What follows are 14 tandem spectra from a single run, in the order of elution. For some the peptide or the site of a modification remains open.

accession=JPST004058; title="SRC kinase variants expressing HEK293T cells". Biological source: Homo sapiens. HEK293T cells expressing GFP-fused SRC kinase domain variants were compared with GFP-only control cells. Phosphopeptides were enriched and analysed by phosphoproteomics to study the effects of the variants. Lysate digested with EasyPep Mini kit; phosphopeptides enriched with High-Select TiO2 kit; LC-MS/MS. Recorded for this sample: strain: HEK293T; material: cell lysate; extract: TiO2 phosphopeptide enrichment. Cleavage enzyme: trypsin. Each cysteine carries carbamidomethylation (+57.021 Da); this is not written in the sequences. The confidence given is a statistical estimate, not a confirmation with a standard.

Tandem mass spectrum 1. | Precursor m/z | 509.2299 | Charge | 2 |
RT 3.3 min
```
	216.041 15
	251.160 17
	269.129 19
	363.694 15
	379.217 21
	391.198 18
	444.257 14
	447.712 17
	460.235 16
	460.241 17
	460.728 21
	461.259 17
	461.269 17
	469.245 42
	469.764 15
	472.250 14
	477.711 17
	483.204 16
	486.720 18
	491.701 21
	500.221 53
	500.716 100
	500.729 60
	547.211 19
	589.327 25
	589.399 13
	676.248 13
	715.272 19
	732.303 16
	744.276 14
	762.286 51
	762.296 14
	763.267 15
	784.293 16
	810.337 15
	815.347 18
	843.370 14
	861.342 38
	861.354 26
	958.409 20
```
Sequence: RVSEY(ph)QR
ID confidence: firm
Also possible: -
Mods: phosphorylation on Y5
Share of listed intensity explained: 35%
Backbone bonds with an ion: 4 of 6
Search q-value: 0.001
Ions assigned: Imm-Y(ph) = 216.041, a4 = 444.257, parent-98(2+) = 460.241, b4 = 472.250, parent-18(2+) = 500.221, parent-17(2+) = 500.716, b5 = 715.272, y5-18 = 744.276, y5 = 762.286, y6 = 861.354

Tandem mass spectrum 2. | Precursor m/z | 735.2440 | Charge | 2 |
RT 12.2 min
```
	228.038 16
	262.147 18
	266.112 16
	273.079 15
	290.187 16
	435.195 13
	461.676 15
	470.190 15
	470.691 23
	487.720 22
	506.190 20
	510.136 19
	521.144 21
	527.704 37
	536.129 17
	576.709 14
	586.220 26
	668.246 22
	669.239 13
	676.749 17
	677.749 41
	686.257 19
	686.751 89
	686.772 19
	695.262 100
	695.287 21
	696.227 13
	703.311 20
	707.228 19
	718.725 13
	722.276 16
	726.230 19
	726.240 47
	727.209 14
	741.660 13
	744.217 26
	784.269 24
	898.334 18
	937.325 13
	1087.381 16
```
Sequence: GY(ph)DDRDY(ph)YSR
ID confidence: tentative
Also possible: GY(ph)DDRDYY(ph)SR - speculative
Ions assigned, assuming the first: y2 = 262.147, y6-17(2+) = 461.676, y6(2+) = 470.190, y7(2+) = 527.704, y8-17(2+) = 576.709, y4 = 668.246, parent-98(2+) = 686.257, parent-18(2+) = 726.240

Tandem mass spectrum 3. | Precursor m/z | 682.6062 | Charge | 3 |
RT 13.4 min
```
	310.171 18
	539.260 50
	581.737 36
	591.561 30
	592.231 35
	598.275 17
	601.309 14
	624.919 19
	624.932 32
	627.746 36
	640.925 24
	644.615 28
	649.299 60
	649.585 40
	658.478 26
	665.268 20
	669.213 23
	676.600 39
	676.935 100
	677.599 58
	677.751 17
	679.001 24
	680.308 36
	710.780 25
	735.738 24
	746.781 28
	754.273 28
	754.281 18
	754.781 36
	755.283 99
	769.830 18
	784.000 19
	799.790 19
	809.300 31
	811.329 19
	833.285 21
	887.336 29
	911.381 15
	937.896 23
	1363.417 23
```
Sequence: SSVHQPGSHY(ph)CQGCAYK
ID confidence: good
Also possible: -
Mods: phosphorylation on Y10
Share of listed intensity explained: 26%
Backbone bonds with an ion: 5 of 16
Ions assigned: y2 = 310.171, b5 = 539.260, y14(3+) = 591.561, y5 = 598.275, parent-18(3+) = 676.600, parent-17(3+) = 676.935, y12(2+) = 754.281, y13-18(2+) = 809.300, b14(2+) = 833.285

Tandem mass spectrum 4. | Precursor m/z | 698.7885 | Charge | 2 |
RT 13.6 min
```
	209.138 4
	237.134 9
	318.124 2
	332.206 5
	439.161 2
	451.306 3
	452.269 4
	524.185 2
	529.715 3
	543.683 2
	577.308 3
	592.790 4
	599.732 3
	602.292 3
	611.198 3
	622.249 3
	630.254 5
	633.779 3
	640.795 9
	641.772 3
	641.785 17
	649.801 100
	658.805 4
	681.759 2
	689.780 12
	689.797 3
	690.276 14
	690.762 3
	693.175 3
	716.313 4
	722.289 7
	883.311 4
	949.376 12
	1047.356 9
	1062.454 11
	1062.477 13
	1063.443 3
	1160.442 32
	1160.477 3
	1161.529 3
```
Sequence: HVLTGS(ph)ADNSCR
ID confidence: fair
Also possible: HVLT(ph)GSADNSCR - speculative
Ions assigned, assuming the first: a2 = 209.138, b2 = 237.134, y2-17 = 318.124, b3-18 = 332.206, internal LTGS(ph) = 439.161, y9(2+) = 524.185, b6-98 = 577.308, y11(2+) = 630.254, parent-98(2+) = 649.801, parent-18(2+) = 689.780, parent-17(2+) = 690.276, y6 = 722.289, y9-98 = 949.376, y9 = 1047.356, y10-98 = 1062.454, y10 = 1160.442, y11-98 = 1161.529

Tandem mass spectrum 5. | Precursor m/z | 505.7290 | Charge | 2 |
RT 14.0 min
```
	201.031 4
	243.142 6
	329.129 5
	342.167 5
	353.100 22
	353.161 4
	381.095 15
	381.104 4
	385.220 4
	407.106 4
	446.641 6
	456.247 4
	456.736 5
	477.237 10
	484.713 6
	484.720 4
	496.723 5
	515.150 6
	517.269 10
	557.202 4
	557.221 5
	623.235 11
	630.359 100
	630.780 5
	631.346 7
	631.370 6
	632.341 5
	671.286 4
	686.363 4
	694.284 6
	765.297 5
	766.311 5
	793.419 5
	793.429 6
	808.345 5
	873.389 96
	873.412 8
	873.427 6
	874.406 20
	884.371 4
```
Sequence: HY(ph)LEAAAR
ID confidence: firm
Also possible: -
Mods: phosphorylation on Y2
Share of listed intensity explained: 61%
Backbone bonds with an ion: 5 of 7
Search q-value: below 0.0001
Ions assigned: a2 = 353.100, b2 = 381.095, parent-98(2+) = 456.736, parent-18(2+) = 496.723, y5 = 517.269, internal Y(ph)LEA = 557.202, b4 = 623.235, y6 = 630.359, b6 = 765.297, y7 = 873.389

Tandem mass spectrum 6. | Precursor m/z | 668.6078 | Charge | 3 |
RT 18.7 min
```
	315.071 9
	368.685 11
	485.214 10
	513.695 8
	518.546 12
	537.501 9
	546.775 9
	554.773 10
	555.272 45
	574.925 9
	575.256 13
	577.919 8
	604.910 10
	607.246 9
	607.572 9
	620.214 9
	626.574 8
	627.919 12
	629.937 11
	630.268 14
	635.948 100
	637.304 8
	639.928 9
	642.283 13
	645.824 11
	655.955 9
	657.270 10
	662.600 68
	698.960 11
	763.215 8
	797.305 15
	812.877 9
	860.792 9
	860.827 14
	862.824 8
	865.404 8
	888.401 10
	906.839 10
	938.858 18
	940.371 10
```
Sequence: S(ph)PYGSRS(ph)PFEHSVEHK
ID confidence: tentative
Also possible: S(ph)PY(ph)GSRSPFEHSVEHK - speculative; S(ph)PYGS(ph)RSPFEHSVEHK - speculative; SPY(ph)GSRS(ph)PFEHSVEHK - speculative
Ions assigned, assuming the first: y6(2+) = 368.685, y9(2+) = 555.272, y10-17(2+) = 630.268, parent-98(3+) = 635.948, parent-18(3+) = 662.600, b7-98 = 797.305, b14(2+) = 860.827, y7 = 865.404

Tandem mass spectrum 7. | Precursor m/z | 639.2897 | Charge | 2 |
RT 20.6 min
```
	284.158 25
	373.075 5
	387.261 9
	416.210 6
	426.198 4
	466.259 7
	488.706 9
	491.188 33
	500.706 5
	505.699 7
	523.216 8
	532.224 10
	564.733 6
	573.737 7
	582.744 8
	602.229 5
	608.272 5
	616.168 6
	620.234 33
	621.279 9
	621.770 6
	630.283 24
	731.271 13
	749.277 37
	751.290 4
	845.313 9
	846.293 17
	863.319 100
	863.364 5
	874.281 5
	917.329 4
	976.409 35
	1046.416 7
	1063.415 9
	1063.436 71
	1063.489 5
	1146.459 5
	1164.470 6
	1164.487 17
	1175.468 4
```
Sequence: LTSLNEEY(ph)TK
ID confidence: firm
Also possible: -
Mods: phosphorylation on Y8
Share of listed intensity explained: 80%
Backbone bonds with an ion: 7 of 9
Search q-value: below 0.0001
Ions assigned: b3-18 = 284.158, y7(2+) = 488.706, y3 = 491.188, y8-18(2+) = 523.216, y8(2+) = 532.224, y9-18(2+) = 573.737, y9(2+) = 582.744, y4-18 = 602.229, internal NEEY(ph) = 616.168, y4 = 620.234, parent-18(2+) = 630.283, y5-18 = 731.271, y5 = 749.277, y6-18 = 845.313, y6-17 = 846.293, y6 = 863.319, y7 = 976.409, y8-17 = 1046.416, y8 = 1063.436, y9 = 1164.487

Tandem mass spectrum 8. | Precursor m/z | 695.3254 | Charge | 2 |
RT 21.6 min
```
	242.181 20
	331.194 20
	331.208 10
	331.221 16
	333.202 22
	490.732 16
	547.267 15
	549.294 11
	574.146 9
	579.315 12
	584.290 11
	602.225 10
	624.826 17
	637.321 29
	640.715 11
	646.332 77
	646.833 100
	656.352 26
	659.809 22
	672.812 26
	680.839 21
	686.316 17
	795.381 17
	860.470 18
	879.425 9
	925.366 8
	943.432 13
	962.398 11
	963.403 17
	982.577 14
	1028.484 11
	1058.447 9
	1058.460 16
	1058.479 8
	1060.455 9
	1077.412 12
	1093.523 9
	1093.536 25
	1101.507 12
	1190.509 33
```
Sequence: AKLDS(ph)SETTMVK
ID confidence: fair
Also possible: AKLDSS(ph)ETTMVK - speculative
Ions assigned, assuming the first: y5 = 579.315, parent-98(2+) = 646.332, parent-98(2+)+i = 646.833, y11(2+) = 659.809, parent-18(2+) = 686.316, y7 = 795.381, y8 = 962.398, y9 = 1077.412, y10 = 1190.509

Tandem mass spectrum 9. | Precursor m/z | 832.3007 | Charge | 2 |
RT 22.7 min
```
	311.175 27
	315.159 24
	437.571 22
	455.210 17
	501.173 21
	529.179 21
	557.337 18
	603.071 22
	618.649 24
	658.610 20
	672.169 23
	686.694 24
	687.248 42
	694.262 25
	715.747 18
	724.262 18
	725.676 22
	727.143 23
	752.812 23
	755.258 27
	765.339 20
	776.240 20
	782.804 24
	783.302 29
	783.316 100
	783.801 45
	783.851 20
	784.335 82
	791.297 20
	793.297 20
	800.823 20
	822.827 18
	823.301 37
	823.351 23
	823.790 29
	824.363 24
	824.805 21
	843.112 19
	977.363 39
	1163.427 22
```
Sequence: FS(ph)VSGEGEGDATY(ph)GK
ID confidence: speculative
Also possible: FSVS(ph)GEGEGDATY(ph)GK - speculative; FS(ph)VSGEGEGDAT(ph)YGK - speculative
Ions assigned, assuming the first: b4 = 501.173, parent-98(2+) = 783.316, y7 = 791.297, parent-18(2+) = 823.301, parent-17(2+) = 823.790, y9 = 977.363, y11 = 1163.427

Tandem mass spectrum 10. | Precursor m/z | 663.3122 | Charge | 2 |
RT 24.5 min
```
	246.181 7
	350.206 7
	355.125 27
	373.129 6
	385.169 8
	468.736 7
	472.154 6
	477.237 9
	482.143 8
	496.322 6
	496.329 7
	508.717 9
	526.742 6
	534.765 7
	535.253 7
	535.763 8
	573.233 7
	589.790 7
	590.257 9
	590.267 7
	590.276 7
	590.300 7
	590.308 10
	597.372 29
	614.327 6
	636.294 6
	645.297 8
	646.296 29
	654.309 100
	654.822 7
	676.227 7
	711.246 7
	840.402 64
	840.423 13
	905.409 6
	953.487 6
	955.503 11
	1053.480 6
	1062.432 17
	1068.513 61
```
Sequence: EQDIY(ph)THLVK
ID confidence: firm
Also possible: -
Mods: phosphorylation on Y5
Share of listed intensity explained: 64%
Backbone bonds with an ion: 7 of 9
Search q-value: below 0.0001
Ions assigned: y2 = 246.181, b3-18 = 355.125, y7-17(2+) = 468.736, internal Y(ph)TH = 482.143, y4 = 496.322, y8(2+) = 534.765, y9-18(2+) = 589.790, b9(2+) = 590.257, y9-17(2+) = 590.276, y5 = 597.372, parent-98(2+) = 614.327, parent-18(2+) = 654.309, y6 = 840.402, y7 = 953.487, b8-18 = 1062.432, y8 = 1068.513

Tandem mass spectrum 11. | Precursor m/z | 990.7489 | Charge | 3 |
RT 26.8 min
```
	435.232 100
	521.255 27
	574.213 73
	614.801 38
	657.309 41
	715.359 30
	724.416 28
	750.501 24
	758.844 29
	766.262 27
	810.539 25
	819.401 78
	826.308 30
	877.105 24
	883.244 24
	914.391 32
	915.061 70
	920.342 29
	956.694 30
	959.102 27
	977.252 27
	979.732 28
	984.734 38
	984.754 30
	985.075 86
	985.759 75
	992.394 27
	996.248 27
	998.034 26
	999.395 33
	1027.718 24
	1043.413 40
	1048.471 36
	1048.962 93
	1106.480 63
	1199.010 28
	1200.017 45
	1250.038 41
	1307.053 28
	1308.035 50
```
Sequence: NDQDTWDY(ph)TNPNLSGQGDPGSNPNKR
ID confidence: good
Also possible: -
Mods: phosphorylation on Y8
Share of listed intensity explained: 34%
Backbone bonds with an ion: 8 of 25
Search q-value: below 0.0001
Ions assigned: y8(2+) = 435.232, y10(2+) = 521.255, b5 = 574.213, y13(2+) = 657.309, y16(2+) = 819.401, y24(3+) = 914.391, parent-18(3+) = 984.754, parent-17(3+) = 985.075, y19(2+) = 1048.471, y21(2+) = 1199.010, y23(2+) = 1307.053

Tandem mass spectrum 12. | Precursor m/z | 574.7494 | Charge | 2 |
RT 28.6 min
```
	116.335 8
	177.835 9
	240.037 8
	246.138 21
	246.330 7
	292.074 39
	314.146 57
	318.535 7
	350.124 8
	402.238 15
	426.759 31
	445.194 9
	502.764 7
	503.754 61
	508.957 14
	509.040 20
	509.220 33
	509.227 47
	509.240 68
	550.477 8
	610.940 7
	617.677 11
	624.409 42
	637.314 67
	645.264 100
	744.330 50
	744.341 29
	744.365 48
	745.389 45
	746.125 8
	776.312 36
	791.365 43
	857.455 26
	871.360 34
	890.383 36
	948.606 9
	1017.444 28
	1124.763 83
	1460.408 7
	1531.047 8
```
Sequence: MCLVY(ph)PASK
ID confidence: firm
Also possible: -
Mods: phosphorylation on Y5
Share of listed intensity explained: 23%
Backbone bonds with an ion: 5 of 8
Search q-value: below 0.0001
Ions assigned: b2 = 292.074, y4 = 402.238, y8(2+) = 509.227, y5 = 645.264, y6 = 744.330, y8 = 1017.444

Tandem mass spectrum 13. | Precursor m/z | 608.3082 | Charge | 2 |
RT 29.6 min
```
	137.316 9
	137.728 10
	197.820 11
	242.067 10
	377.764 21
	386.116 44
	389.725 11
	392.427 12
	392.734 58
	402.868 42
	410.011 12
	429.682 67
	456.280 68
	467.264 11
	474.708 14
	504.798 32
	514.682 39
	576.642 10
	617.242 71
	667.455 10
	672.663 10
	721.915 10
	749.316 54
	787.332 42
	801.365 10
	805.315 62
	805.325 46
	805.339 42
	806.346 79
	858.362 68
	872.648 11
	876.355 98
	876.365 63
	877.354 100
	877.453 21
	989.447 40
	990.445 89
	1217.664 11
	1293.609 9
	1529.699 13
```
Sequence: LIIAGTSAY(ph)AR
ID confidence: good
Also possible: -
Mods: phosphorylation on Y9
Share of listed intensity explained: 20%
Backbone bonds with an ion: 3 of 10
Ions assigned: y8-18(2+) = 429.682, y7 = 805.325, y8-18 = 858.362, y8 = 876.365, y9 = 989.447

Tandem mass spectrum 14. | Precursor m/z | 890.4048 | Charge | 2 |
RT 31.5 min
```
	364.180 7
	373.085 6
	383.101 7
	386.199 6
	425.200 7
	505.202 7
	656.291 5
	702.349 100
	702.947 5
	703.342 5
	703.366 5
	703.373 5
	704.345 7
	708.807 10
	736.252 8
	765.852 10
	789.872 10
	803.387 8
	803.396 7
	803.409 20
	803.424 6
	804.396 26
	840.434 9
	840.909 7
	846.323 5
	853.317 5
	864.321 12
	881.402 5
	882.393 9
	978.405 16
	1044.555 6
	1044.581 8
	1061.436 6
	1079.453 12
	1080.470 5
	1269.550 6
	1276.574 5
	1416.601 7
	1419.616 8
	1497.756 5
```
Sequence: SYIEY(ph)QLTPTNTNR
ID confidence: good
Also possible: -
Mods: phosphorylation on Y5
Share of listed intensity explained: 43%
Backbone bonds with an ion: 5 of 13
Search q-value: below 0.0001
Ions assigned: b3 = 364.180, y6 = 702.349, y11(2+) = 708.807, b5 = 736.252, y7 = 803.396, b6-18 = 846.323, b6 = 864.321, parent-18(2+) = 881.402, y9 = 1044.555, b8-17 = 1061.436, y10-18 = 1269.550, y11 = 1416.601